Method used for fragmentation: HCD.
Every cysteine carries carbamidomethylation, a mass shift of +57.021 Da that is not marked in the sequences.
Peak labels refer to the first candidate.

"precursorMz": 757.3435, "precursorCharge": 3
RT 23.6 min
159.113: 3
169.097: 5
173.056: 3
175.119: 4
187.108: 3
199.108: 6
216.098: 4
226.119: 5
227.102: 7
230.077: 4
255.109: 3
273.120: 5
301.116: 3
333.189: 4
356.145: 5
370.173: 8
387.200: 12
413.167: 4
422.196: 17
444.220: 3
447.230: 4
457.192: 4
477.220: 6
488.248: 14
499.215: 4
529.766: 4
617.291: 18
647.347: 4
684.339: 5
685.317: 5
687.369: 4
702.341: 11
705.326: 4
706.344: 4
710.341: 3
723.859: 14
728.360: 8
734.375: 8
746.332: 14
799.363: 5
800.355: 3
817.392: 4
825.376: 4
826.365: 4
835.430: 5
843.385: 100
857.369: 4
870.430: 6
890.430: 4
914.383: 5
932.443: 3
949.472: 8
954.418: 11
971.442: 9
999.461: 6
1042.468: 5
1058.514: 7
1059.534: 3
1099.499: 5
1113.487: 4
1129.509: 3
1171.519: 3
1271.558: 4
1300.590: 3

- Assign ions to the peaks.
  843.39 (y7); 617.29 (y5); 422.20 (y7^2); 488.25 (y4); 746.33 (y6); 387.20 (y3); 954.42 (y8-NH3); 702.34 (b7); 971.44 (y8); 370.17 (y3-NH3); 227.10 (internal-PE); 477.22 (y8-H2O^2); 199.11 (internal-TP); 999.46 (b10); 870.43 (b9); 684.34 (b7-H2O); 1042.47 (y9); 226.12 (internal-QP); 356.15 (internal-PEE); 273.12 (y2-NH3); 685.32 (b7-NH3); 169.10 (b2-H2O); 1099.50 (y10); 825.38 (y7-H2O); 826.37 (y7-NH3); 216.10 (internal-SQ); 230.08 (internal-GDG); 705.33 (b15-H2O^2); 457.19 (internal-PEET); 413.17 (internal-DPAE); 1271.56 (y12); 159.11 (a2); 173.06 (internal-GD); 187.11 (b2); 301.12 (internal-GDGA); 1171.52 (b12)

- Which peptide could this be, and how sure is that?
  - VSQGSKDPAEGDGAQPEETPRD - near certain

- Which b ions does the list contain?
  b2, b7, b9, b10 and b12.

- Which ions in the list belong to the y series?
  y3, y4, y5, y6, y7, y8, y9, y10 and y12.

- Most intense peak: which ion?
  The ion observed at m/z 843.385 is y7. It represents the last 7 residues (PEETPRD), charge 1+.

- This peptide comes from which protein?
  Neutral alpha-glucosidase AB (GANAB, Q14697), residues 186 to 207.